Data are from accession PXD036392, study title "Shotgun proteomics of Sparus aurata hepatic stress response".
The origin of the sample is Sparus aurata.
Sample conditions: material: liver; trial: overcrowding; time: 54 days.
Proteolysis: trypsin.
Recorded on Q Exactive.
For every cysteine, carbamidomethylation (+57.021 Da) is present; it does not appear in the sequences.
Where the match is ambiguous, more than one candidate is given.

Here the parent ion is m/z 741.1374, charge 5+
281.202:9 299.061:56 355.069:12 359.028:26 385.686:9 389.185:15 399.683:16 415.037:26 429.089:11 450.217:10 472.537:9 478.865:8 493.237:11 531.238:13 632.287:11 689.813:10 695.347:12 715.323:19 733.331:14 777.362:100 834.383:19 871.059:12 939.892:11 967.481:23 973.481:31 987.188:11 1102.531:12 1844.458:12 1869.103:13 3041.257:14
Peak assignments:
389.19	y7²⁺
450.22	y4
531.24	b5
632.29	b6
715.32	b7-H2O
733.33	b7
777.36	y7
834.38	b8
871.06	y23³⁺
973.48	y9
1102.53	y10
Match: KGTEDTTTQENNEDGHIEETNKQEPVPETSTDK
Est. probability: 0.90
Close rivals: nothing close
Mods: none; Bonds covered: 9 of 32; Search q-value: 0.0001; Source protein: Neurobeachin (LRBA, A0A671U652); Location: 1043-1075; Species: Sparus aurata; Neutral mass: 3700.651 Da; Order taken from the database: K1-D5, Q9-E10, N11-Q23, P25-V26, P27-T29, S30-K33